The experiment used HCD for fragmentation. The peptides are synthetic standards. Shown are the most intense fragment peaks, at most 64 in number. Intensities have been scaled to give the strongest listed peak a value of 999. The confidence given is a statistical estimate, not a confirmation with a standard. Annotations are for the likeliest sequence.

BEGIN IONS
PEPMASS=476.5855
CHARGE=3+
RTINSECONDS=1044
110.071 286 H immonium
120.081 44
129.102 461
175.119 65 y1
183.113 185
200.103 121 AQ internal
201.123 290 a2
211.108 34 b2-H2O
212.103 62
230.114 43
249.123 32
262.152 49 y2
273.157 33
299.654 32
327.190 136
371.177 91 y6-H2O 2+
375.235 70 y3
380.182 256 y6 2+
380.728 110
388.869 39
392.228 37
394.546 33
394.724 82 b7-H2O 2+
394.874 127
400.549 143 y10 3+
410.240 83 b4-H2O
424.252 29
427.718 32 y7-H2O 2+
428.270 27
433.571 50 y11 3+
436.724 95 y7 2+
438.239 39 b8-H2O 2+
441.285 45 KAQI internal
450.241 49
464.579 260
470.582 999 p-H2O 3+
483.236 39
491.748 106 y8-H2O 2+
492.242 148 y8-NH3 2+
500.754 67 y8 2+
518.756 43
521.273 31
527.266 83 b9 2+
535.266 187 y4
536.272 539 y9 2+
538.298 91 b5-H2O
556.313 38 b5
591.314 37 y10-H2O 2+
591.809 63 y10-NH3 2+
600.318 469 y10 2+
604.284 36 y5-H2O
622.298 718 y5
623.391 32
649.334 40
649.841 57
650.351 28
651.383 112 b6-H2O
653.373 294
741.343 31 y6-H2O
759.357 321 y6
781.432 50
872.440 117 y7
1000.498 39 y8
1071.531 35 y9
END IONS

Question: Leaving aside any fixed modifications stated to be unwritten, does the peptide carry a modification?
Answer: Yes. On the peptide: carbamidomethylation on C9.

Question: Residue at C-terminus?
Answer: Arginine [R].

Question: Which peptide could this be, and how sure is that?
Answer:
1) EVKAQIHSC(+57.02)ISR 99%